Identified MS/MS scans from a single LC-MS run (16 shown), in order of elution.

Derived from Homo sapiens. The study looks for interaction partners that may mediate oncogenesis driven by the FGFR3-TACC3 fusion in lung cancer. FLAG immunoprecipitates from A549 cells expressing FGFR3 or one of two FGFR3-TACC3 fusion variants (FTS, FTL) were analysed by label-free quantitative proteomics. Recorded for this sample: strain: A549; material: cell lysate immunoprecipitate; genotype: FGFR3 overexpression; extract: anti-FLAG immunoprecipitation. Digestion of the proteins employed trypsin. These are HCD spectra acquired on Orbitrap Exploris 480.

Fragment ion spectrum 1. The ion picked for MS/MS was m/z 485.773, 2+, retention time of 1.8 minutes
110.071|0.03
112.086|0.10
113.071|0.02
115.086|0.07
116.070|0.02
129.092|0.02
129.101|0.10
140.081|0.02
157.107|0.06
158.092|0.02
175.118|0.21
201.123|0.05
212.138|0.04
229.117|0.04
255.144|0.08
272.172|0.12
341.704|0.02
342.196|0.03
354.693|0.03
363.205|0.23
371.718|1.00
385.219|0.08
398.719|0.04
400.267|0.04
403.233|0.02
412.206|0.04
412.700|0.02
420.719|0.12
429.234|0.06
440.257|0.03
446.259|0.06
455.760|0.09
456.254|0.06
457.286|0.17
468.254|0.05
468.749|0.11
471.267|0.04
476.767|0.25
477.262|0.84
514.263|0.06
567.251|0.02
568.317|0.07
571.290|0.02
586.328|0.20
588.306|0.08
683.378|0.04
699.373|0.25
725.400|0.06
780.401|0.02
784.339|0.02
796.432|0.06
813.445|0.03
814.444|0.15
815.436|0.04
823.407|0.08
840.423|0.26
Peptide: IDREGKPR
Est. probability: 99%
Mods: none; Molecular formula: C40H71N15O13; Calculated mass: 969.5356 Da
Peaks accounted for: 112.086 -> immonium R-NH3, 157.107 -> y1-H2O, 158.092 -> y1-NH3, 175.118 -> y1, 201.123 -> a2, 229.117 -> b2, 255.144 -> y2-NH3, 272.172 -> y2, 363.205 -> y6-NH3²⁺, 371.718 -> y6²⁺, 385.219 -> b3, 398.719 -> b7²⁺, 400.267 -> y3, 420.719 -> y7-NH3²⁺, 429.234 -> y7²⁺, 440.257 -> y4-NH3, 457.286 -> y4, 471.267 -> internal REGK, 476.767 -> parent-H2O²⁺, 477.262 -> parent-NH3²⁺, 514.263 -> b4, 568.317 -> y5-H2O, 571.290 -> b5, 586.328 -> y5, 699.373 -> b6, 725.400 -> y6-NH3, 796.432 -> b7, 840.423 -> y7-NH3

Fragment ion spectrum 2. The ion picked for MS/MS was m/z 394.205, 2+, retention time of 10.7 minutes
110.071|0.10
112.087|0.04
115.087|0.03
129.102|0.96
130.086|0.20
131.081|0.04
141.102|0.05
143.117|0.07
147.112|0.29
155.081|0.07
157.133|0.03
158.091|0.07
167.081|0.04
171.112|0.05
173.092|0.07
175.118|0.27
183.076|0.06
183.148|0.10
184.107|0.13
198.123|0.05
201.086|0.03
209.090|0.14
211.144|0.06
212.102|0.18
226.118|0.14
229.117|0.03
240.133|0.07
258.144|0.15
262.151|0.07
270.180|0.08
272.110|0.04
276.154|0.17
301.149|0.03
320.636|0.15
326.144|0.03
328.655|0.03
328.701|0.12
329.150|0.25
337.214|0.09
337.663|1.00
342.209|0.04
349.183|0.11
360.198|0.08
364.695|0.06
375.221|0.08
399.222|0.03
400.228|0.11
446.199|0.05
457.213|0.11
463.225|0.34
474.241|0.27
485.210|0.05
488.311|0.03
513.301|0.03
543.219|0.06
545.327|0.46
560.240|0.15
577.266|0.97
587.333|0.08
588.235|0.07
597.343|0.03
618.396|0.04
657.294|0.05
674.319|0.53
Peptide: LPNNSSR
Est. probability: 90%
Mods: none; Molecular formula: C31H54N12O12; Calculated mass: 786.3984 Da
Peaks accounted for: 112.087 -> immonium R-NH3, 158.091 -> y1-NH3, 175.118 -> y1, 183.148 -> a2, 184.107 -> internal PN-CO, 211.144 -> b2, 212.102 -> internal PN, 262.151 -> y2, 326.144 -> internal PNN, 328.655 -> y6-H2O²⁺, 329.150 -> y6-NH3²⁺, 337.663 -> y6²⁺, 349.183 -> y3, 446.199 -> y4-NH3, 463.225 -> y4, 560.240 -> y5-NH3, 577.266 -> y5, 657.294 -> y6-NH3, 674.319 -> y6

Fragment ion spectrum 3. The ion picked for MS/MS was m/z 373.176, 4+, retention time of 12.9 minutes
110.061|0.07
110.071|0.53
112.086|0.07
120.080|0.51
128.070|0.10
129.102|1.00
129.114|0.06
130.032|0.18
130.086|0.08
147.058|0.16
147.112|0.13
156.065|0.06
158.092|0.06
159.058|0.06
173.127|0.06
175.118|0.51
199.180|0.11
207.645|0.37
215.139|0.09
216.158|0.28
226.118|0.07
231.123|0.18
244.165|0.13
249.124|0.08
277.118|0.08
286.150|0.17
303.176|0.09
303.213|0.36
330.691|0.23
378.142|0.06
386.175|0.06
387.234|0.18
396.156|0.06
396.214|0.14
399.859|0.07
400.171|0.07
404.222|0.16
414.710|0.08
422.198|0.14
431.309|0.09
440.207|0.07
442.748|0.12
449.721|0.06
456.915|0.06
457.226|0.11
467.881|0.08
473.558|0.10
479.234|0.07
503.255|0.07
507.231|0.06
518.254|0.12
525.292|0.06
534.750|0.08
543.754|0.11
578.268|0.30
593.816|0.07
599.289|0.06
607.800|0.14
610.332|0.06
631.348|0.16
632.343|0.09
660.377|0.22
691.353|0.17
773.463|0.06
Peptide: C[+71.0371]TKEEHLC[+71.0371]TQR
Est. probability: 90%
Peaks accounted for: 110.071 -> immonium H, 112.086 -> immonium R-NH3, 129.114 -> immonium R, 147.058 -> a1, 158.092 -> y1-NH3, 175.118 -> y1, 286.150 -> y2-NH3, 303.176 -> y2, 400.171 -> b6²⁺, 404.222 -> y3, 414.710 -> y6²⁺, 479.234 -> y7²⁺, 534.750 -> y8-H2O²⁺, 543.754 -> y8²⁺, 578.268 -> y4, 599.289 -> y9-NH3²⁺, 607.800 -> y9²⁺, 691.353 -> y5

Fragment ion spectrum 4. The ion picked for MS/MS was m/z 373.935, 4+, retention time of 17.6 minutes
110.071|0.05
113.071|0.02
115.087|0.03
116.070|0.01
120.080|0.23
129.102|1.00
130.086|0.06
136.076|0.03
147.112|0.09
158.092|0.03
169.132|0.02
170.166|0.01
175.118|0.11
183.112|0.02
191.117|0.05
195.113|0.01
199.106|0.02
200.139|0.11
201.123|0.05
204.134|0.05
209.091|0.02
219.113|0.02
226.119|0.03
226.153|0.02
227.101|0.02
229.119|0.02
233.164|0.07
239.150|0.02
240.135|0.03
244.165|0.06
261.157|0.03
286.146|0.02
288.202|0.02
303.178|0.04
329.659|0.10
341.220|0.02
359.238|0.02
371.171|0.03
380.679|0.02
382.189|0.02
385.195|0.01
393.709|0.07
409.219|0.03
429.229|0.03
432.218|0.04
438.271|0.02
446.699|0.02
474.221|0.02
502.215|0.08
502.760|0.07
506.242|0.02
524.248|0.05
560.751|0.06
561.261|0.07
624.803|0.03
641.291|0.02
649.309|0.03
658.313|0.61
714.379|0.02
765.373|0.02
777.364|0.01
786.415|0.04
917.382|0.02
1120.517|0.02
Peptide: IMKDLDQC[+71.0371]RDGK
Est. probability: 90%
Peaks accounted for: 129.102 -> y1-H2O, 130.086 -> y1-NH3, 147.112 -> y1, 204.134 -> y2, 446.699 -> y7²⁺, 560.751 -> y9²⁺, 624.803 -> y10²⁺, 649.309 -> y5, 777.364 -> y6

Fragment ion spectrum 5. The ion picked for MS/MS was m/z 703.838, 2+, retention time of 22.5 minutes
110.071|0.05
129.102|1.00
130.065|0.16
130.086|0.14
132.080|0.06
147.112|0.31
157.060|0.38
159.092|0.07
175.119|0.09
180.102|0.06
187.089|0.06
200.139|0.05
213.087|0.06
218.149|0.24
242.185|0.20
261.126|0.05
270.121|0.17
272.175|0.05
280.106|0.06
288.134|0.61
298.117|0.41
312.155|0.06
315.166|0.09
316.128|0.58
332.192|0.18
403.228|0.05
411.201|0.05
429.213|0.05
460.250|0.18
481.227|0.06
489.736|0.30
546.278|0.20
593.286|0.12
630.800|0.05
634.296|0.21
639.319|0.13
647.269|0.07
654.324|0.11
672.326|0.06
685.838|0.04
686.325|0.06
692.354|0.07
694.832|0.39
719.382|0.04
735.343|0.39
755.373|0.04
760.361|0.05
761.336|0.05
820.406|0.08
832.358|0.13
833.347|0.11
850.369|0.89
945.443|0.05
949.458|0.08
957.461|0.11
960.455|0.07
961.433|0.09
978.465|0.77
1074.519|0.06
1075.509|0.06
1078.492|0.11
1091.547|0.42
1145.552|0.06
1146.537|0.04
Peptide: EWLKDTC[+71.0371]GANAK
Est. probability: 90%
Peaks accounted for: 129.102 -> y1-H2O, 130.086 -> y1-NH3, 147.112 -> y1, 159.092 -> immonium W, 200.139 -> y2-H2O, 218.149 -> y2, 242.185 -> internal LK, 288.134 -> a2, 298.117 -> b2-H2O, 315.166 -> y3-NH3, 316.128 -> b2, 332.192 -> y3, 403.228 -> y4, 411.201 -> b3-H2O, 429.213 -> b3, 460.250 -> y5, 481.227 -> y9-NH3²⁺, 489.736 -> y9²⁺, 546.278 -> y10²⁺, 634.296 -> y6, 639.319 -> y11²⁺, 654.324 -> b5-H2O, 672.326 -> b5, 694.832 -> parent-H2O²⁺, 735.343 -> y7, 755.373 -> b6-H2O, 832.358 -> y8-H2O, 833.347 -> y8-NH3, 850.369 -> y8, 960.455 -> y9-H2O, 961.433 -> y9-NH3, 978.465 -> y9, 1074.519 -> y10-NH3, 1091.547 -> y10

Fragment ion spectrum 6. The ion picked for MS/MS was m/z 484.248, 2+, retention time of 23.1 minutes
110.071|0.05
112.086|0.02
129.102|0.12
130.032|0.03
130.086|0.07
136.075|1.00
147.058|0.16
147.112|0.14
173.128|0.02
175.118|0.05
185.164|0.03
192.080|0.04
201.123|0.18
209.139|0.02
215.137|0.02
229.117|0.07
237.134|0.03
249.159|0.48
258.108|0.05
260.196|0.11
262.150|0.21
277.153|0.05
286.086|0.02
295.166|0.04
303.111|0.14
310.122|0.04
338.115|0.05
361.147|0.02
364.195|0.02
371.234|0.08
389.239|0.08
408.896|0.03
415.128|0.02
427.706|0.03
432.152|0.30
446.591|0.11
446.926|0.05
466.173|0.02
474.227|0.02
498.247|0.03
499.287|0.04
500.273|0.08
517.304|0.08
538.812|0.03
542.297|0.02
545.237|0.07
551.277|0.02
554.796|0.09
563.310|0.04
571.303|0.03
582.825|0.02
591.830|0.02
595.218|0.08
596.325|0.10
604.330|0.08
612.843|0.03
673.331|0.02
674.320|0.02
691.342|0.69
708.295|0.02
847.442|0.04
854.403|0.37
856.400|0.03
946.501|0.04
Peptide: LYC[+71.0371]QELK
Est. probability: 90%
Peaks accounted for: 129.102 -> y1-H2O, 130.086 -> y1-NH3, 136.075 -> immonium Y, 147.112 -> y1, 249.159 -> a2, 258.108 -> internal QE, 260.196 -> y2, 277.153 -> b2, 303.111 -> internal C[+71.0371]Q, 310.122 -> internal YC[+71.0371]-CO, 338.115 -> internal YC[+71.0371], 389.239 -> y3, 427.706 -> y6²⁺, 432.152 -> internal C[+71.0371]QE, 466.173 -> internal YC[+71.0371]Q, 499.287 -> y4-H2O, 500.273 -> y4-NH3, 545.237 -> internal C[+71.0371]QEL, 595.218 -> internal YC[+71.0371]QE, 673.331 -> y5-H2O, 674.320 -> y5-NH3, 691.342 -> y5, 708.295 -> b5, 854.403 -> y6

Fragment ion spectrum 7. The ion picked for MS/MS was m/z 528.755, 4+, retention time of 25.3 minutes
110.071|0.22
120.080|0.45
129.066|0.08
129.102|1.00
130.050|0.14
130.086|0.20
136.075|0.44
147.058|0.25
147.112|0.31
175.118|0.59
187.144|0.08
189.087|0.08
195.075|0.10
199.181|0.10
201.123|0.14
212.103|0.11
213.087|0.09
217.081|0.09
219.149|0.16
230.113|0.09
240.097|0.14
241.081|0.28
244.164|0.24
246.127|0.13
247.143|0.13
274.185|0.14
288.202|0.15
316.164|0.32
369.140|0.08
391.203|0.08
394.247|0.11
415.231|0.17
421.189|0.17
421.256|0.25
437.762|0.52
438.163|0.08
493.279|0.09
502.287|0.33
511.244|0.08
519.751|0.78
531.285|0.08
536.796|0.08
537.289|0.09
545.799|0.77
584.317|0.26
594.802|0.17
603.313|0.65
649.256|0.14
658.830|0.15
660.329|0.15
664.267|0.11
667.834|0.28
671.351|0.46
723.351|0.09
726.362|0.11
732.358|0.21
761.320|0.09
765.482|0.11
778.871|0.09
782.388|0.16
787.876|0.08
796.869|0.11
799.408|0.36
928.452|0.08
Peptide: VFC[+71.0371]VEEEDSESSLQKRR
Est. probability: 90%
Peaks accounted for: 120.080 -> immonium F, 175.118 -> y1, 219.149 -> a2, 247.143 -> b2, 394.247 -> y6²⁺, 421.189 -> b3, 437.762 -> y7²⁺, 493.279 -> y8-H2O²⁺, 502.287 -> y8²⁺, 536.796 -> y9-H2O²⁺, 537.289 -> y9-NH3²⁺, 545.799 -> y9²⁺, 594.802 -> y10-NH3²⁺, 603.313 -> y10²⁺, 658.830 -> y11-H2O²⁺, 667.834 -> y11²⁺, 723.351 -> y12-H2O²⁺, 732.358 -> y12²⁺, 787.876 -> y13-H2O²⁺, 796.869 -> y13²⁺

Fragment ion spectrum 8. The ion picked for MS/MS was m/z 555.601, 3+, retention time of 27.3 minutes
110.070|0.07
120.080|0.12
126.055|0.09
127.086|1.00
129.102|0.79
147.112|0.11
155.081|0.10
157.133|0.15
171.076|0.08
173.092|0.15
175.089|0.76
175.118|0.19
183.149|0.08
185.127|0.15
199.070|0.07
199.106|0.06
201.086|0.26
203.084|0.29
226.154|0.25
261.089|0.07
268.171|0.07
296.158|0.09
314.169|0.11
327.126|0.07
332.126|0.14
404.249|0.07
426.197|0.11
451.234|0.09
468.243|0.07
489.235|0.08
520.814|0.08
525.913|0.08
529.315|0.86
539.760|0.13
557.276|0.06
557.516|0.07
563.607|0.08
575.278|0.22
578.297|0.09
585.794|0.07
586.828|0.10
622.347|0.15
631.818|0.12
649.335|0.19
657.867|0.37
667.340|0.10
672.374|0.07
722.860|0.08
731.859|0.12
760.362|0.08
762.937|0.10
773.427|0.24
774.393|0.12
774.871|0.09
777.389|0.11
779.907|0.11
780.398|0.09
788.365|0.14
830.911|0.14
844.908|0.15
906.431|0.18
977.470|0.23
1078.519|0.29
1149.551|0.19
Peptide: AMEALATAEQAC[+71.0371]KEK
Est. probability: 90%
Peaks accounted for: 129.102 -> y1-H2O, 147.112 -> y1, 175.089 -> a2, 203.084 -> b2, 296.158 -> internal EAL-H2O, 314.169 -> internal EAL, 332.126 -> b3, 404.249 -> y3, 489.235 -> y8²⁺, 539.760 -> y9²⁺, 575.278 -> y10²⁺, 578.297 -> y4, 631.818 -> y11²⁺, 649.335 -> y5, 667.340 -> y12²⁺, 722.860 -> y13-H2O²⁺, 731.859 -> y13²⁺, 760.362 -> y6-NH3, 777.389 -> y6, 788.365 -> y14-H2O²⁺, 906.431 -> y7, 977.470 -> y8, 1078.519 -> y9, 1149.551 -> y10

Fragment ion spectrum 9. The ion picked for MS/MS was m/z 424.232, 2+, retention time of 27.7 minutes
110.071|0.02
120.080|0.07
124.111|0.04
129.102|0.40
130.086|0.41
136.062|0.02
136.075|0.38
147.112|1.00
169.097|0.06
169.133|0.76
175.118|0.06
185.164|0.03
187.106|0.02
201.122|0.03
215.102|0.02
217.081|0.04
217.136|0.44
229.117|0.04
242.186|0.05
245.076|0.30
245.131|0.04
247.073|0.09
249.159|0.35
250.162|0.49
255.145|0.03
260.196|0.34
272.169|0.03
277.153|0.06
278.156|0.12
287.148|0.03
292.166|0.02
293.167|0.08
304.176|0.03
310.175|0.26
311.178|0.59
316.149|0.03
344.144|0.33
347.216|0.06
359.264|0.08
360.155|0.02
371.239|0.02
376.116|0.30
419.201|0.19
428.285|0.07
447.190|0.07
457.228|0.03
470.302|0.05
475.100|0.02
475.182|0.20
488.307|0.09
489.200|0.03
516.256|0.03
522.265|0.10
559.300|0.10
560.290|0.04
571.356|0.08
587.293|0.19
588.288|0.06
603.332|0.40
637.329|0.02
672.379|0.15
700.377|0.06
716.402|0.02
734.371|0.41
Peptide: LMDEVIK
Est. probability: 99%
Mods: none; Molecular formula: C37H66N8O12S; Calculated mass: 846.4521 Da
Peaks accounted for: 129.102 -> y1-H2O, 130.086 -> y1-NH3, 147.112 -> y1, 217.136 -> a2, 242.186 -> y2-H2O, 245.131 -> b2, 260.196 -> y2, 293.167 -> y5-H2O²⁺, 344.144 -> internal DEV, 359.264 -> y3, 360.155 -> b3, 376.116 -> internal MDE, 457.228 -> internal DEVI, 475.182 -> internal MDEV, 488.307 -> y4, 489.200 -> b4, 603.332 -> y5, 734.371 -> y6

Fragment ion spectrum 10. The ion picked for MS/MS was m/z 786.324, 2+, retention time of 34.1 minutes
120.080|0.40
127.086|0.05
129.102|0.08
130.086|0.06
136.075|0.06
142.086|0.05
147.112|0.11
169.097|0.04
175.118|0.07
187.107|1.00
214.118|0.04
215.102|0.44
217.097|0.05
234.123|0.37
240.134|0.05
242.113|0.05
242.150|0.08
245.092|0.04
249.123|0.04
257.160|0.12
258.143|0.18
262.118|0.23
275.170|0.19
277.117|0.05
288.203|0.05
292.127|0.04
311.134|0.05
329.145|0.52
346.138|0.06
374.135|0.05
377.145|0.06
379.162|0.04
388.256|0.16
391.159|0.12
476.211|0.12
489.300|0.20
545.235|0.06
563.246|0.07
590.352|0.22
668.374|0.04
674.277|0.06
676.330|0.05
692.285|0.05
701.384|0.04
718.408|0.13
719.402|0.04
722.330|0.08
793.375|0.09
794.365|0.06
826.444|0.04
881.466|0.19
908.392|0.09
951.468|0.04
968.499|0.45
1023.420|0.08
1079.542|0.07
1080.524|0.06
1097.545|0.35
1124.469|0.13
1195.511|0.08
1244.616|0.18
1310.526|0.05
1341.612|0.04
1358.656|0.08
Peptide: GGFDATDDAC[+71.0371]MELR
Est. probability: 90%
Peaks accounted for: 120.080 -> immonium F, 175.118 -> y1, 234.123 -> a3, 262.118 -> b3, 288.203 -> y2, 377.145 -> b4, 391.159 -> internal GFDA, 722.330 -> y5, 793.375 -> y6, 908.392 -> y7, 1023.420 -> y8, 1124.469 -> y9, 1195.511 -> y10, 1310.526 -> y11
Probable co-eluting peptide: DVNFESYQTTIQK, charge 2, m/z 786.88; its peaks: 147.112 -> y1, 215.102 -> b2, 275.170 -> y2, 329.145 -> b3, 388.256 -> y3, 476.211 -> b4, 489.300 -> y4, 590.352 -> y5, 692.285 -> b6, 718.408 -> y6, 881.466 -> y7, 968.499 -> y8, 1097.545 -> y9, 1244.616 -> y10, 1358.656 -> y11

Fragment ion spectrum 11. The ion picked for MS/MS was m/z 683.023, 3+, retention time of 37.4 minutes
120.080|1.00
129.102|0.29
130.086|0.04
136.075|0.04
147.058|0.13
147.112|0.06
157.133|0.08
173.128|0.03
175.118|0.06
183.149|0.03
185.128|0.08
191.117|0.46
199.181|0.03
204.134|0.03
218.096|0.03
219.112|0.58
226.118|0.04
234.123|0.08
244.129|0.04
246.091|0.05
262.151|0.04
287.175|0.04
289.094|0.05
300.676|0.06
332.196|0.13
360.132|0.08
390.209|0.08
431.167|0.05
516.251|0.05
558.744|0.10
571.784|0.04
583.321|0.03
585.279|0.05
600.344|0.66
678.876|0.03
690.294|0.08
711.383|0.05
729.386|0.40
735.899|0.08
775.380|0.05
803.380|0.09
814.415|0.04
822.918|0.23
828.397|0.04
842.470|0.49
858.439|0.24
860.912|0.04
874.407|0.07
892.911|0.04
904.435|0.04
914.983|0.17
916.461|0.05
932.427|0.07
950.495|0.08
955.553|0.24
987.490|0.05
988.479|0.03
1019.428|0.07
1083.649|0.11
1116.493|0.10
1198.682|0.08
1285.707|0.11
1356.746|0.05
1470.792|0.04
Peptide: FALAC[+71.0371]NASDKIIEPIQSR
Est. probability: 90%
Peaks accounted for: 120.080 -> immonium F, 157.133 -> internal AL-CO, 175.118 -> y1, 185.128 -> internal AL, 191.117 -> a2, 218.096 -> internal AC[+71.0371]-CO, 219.112 -> b2, 244.129 -> internal DK, 246.091 -> internal AC[+71.0371], 262.151 -> y2, 289.094 -> internal C[+71.0371]N, 300.676 -> y5²⁺, 332.196 -> b3, 360.132 -> internal AC[+71.0371]N, 390.209 -> y3, 431.167 -> internal AC[+71.0371]NA, 583.321 -> y5-NH3, 600.344 -> y5, 678.876 -> y12²⁺, 711.383 -> y6-H2O, 729.386 -> y6, 735.899 -> y13²⁺, 814.415 -> y14-NH3²⁺, 822.918 -> y14²⁺, 842.470 -> y7, 858.439 -> y15²⁺, 914.983 -> y16²⁺, 950.495 -> y17²⁺, 955.553 -> y8, 1083.649 -> y9, 1198.682 -> y10, 1285.707 -> y11, 1356.746 -> y12, 1470.792 -> y13

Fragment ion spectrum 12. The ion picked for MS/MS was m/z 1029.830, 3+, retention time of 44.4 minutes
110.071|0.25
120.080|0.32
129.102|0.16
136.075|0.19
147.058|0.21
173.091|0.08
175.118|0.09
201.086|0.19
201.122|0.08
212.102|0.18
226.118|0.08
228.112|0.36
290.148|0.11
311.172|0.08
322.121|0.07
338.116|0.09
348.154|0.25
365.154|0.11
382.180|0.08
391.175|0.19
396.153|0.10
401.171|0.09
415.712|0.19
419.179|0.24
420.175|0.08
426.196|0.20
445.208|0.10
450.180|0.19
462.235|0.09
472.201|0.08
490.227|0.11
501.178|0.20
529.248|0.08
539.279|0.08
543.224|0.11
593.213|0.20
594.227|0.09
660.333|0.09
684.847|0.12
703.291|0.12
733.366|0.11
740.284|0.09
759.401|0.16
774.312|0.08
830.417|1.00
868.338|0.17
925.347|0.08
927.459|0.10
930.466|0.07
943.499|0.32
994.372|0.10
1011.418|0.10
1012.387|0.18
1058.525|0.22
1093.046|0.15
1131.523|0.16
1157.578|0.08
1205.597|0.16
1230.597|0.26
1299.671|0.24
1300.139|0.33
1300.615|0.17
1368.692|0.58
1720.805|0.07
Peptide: AEFAAPSTDAPDKGYVVPNVDLPPLC[+71.0371]SSR
Est. probability: 90%
Peaks accounted for: 120.080 -> immonium F, 136.075 -> immonium Y, 173.091 -> a2, 175.118 -> y1, 201.086 -> b2, 290.148 -> internal FAA, 311.172 -> internal VPN, 348.154 -> b3, 415.712 -> y7²⁺, 426.196 -> internal PNVD, 462.235 -> a5, 472.201 -> internal PSTDA, 490.227 -> b5, 539.279 -> internal PNVDL, 660.333 -> internal PDKGYV, 684.847 -> y12²⁺, 733.366 -> y6, 830.417 -> y7, 943.499 -> y8, 1058.525 -> y9, 1368.692 -> y12

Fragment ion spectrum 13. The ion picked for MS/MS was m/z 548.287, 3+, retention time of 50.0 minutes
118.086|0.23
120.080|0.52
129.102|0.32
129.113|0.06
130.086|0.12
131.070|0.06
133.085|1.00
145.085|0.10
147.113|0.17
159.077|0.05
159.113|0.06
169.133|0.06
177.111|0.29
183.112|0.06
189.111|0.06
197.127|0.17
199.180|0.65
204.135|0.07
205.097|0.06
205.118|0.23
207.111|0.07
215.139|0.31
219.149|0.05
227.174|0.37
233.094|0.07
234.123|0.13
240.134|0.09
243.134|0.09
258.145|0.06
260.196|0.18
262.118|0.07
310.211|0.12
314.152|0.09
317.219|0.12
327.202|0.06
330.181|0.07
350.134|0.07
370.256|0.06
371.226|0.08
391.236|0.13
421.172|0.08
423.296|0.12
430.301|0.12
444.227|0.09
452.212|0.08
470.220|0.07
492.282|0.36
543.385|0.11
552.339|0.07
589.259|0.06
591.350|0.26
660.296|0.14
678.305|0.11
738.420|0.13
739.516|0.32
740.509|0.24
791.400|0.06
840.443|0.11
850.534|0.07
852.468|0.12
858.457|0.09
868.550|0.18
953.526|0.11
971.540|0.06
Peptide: EKSFDALNFVTMLK
Est. probability: 99%
Mods: none; Molecular formula: C75H119N17O22S; Calculated mass: 1641.8436 Da
Peaks accounted for: 120.080 -> immonium F, 129.102 -> y1-H2O, 130.086 -> y1-NH3, 147.113 -> y1, 240.134 -> b2-H2O, 258.145 -> b2, 260.196 -> y2, 350.134 -> internal SFD, 391.236 -> y3, 421.172 -> internal SFDA, 492.282 -> y4, 589.259 -> b5-H2O, 591.350 -> y5, 660.296 -> b6-H2O, 678.305 -> b6, 738.420 -> y6, 791.400 -> b7, 852.468 -> y7
Probable co-eluting peptide: LLEPVLLLGK, charge 2, m/z 547.86; its peaks: 204.135 -> y2, 227.174 -> b2, 317.219 -> y3, 430.301 -> y4, 543.385 -> y5, 552.339 -> b5, 868.550 -> y8

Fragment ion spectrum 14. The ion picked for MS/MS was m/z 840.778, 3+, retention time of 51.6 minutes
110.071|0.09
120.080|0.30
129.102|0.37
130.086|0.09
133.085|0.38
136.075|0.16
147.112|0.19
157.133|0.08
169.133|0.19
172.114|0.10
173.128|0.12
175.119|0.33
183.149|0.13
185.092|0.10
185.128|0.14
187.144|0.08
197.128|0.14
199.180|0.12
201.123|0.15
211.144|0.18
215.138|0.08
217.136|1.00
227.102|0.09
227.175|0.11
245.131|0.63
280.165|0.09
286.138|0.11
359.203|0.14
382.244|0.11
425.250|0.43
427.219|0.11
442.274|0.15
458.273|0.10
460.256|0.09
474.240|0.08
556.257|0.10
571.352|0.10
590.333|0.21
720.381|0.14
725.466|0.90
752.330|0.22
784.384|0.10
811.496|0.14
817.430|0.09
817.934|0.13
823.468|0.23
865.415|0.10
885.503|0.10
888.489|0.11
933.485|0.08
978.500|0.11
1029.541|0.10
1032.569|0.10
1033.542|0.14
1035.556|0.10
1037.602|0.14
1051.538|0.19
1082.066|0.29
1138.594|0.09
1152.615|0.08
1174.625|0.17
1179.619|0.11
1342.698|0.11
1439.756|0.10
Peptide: MIIPSLEELDSLKYSDLQNLAK
Est. probability: 90%
Mods: none; Molecular formula: C112H186N26O37S; Calculated mass: 2519.3193 Da
Peaks accounted for: 129.102 -> y1-H2O, 130.086 -> y1-NH3, 136.075 -> immonium Y, 147.112 -> y1, 201.123 -> y2-NH3, 217.136 -> a2, 245.131 -> b2, 427.219 -> internal PSLE, 556.257 -> internal PSLEE, 590.333 -> y10²⁺, 888.489 -> y8, 933.485 -> y16²⁺, 1029.541 -> b18-H2O²⁺, 1033.542 -> y18²⁺, 1051.538 -> y9, 1082.066 -> y19²⁺, 1138.594 -> y20²⁺, 1179.619 -> y10

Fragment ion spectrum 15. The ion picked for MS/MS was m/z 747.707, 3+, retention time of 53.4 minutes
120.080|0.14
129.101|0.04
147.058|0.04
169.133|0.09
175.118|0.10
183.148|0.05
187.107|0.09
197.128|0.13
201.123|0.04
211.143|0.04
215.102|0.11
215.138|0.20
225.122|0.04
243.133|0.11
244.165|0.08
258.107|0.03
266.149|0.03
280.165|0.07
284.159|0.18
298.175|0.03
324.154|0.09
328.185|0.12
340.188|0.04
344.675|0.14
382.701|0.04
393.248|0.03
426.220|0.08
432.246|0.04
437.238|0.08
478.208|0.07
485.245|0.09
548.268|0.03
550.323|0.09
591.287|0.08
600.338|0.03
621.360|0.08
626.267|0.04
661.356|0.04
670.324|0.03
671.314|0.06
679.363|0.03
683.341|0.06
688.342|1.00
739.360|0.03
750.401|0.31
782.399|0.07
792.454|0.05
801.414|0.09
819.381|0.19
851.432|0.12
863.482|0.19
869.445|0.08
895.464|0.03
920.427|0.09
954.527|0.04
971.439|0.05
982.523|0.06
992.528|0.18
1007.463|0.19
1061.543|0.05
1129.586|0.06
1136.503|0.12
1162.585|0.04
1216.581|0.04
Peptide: ELPPELLAEIESTMPLC[+71.0371]ER
Est. probability: 90%
Peaks accounted for: 175.118 -> y1, 183.148 -> internal LP-CO, 211.143 -> internal LP, 215.138 -> a2, 225.122 -> b2-H2O, 243.133 -> b2, 324.154 -> internal PPE, 340.188 -> b3, 344.675 -> y5²⁺, 437.238 -> b4, 478.208 -> y3, 548.268 -> b5-H2O, 550.323 -> internal PPELL, 591.287 -> y4, 621.360 -> internal PPELLA, 661.356 -> b6-H2O, 670.324 -> y5-H2O, 671.314 -> y5-NH3, 679.363 -> b6, 688.342 -> y5, 792.454 -> b7, 819.381 -> y6, 863.482 -> b8, 920.427 -> y7, 992.528 -> b9, 1007.463 -> y8, 1136.503 -> y9

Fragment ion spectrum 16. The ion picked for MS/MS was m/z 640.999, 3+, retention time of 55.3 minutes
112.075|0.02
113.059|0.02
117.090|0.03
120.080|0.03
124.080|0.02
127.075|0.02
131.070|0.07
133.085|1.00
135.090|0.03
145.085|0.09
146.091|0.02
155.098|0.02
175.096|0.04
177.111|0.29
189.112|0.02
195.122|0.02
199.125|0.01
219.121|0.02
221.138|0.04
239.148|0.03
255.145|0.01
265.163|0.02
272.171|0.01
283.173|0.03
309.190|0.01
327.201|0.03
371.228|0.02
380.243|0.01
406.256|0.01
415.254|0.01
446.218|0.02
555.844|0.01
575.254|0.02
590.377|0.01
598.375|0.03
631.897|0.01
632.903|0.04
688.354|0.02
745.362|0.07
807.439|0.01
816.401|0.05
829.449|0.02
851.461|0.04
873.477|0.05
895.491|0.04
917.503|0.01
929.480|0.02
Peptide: ETC[+71.0371]LITFLLAGIEC[+71.0371]PR
Est. probability: 90%
Peaks accounted for: 120.080 -> immonium F, 255.145 -> y2-NH3, 272.171 -> y2, 446.218 -> y3, 575.254 -> y4, 688.354 -> y5, 745.362 -> y6, 816.401 -> y7, 929.480 -> y8